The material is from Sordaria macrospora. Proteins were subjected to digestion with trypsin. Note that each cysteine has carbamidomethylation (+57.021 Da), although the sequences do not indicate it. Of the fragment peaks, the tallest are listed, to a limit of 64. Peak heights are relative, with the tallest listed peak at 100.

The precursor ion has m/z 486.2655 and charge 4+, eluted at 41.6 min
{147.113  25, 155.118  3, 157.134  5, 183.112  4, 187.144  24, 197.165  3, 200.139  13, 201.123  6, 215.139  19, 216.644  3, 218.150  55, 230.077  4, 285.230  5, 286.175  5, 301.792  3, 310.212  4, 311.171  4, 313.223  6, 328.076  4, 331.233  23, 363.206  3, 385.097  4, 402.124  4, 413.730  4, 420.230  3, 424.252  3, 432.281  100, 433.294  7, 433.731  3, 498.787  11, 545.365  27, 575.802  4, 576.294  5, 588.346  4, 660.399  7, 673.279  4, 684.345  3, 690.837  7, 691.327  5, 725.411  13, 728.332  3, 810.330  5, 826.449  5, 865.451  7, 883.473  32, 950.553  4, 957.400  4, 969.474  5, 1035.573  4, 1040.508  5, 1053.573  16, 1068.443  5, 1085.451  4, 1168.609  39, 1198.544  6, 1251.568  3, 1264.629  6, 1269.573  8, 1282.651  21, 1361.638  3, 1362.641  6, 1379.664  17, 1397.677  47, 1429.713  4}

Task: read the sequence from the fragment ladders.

Precursor: m/z 486.2655; charge: 4+; neutral mass: 1941.033 Da.

y ladder from the C-terminus, baseline water + proton = 19.018:
y1 147.113: +128.095 = K
y2 218.150: +71.037 = A
y3 331.233: +113.083 = L/I
y4 432.281: +101.048 = T
y5 545.365: +113.084 = L/I
y6 660.399: +115.034 = D
Subtract the last y ion from the whole peptide (MH+): 1281.64 = a stretch of undetermined residues

b series, read from the N-terminus, beginning at a proton (1.007):
b2 200.139: +199.132 = possibly A + K (order not shown)
b3 313.223: +113.084 = L/I
b5 588.346: +275.123 = possibly F + Q, or K + M(+15.99) (order not shown)
b6 725.411: +137.065 = H
b7 826.449: +101.038 = T
b8 883.473: +57.024 = G
b10 1053.573: +170.100 = possibly A + V, or G + L/I (order not shown)
b11 1168.609: +115.036 = D
b12 1282.651: +114.042 = N
b13 1397.677: +115.026 = D

Combined: <gap 199.132>L<gap 275.123>HTG<gap 170.100>DNDLTLAK. These steps give only the mass of each gap. Each L may be isoleucine.

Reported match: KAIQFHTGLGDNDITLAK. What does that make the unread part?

199.132 Da is KA, whose residues add up to 199.132.
275.123 Da is QF, whose residues add up to 275.127.
170.100 Da is LG, whose residues add up to 170.106.
Its calculated mass is 1941.032 Da, and the precursor gives 1941.033.

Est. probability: 99%
Marked peaks: 147.113: y1; 218.150: y2; 331.233: y3; 432.281: y4; 216.644: y4^2; 545.365: y5; 660.399: y6; 200.139: b2; 313.223: b3; 588.346: b5; 725.411: b6; 363.206: b6^2; 826.449: b7; 413.730: b7^2; 883.473: b8; 498.787: b9^2; 1053.573: b10; 1168.609: b11; 1282.651: b12; 1397.677: b13; 201.123: y2-NH3; 183.112: b2-NH3; 424.252: b4-NH3; 433.731: b8-NH3^2; 1035.573: b10-H2O; 575.802: b11-H2O^2; 576.294: b11-NH3^2; 1264.629: b12-H2O; 1379.664: b13-H2O; 690.837: b13-NH3^2; 285.230: a3; 187.144: internal IT-CO; 215.139: internal IT; 230.077: internal DN; 286.175: internal TLA; 402.124: internal GDND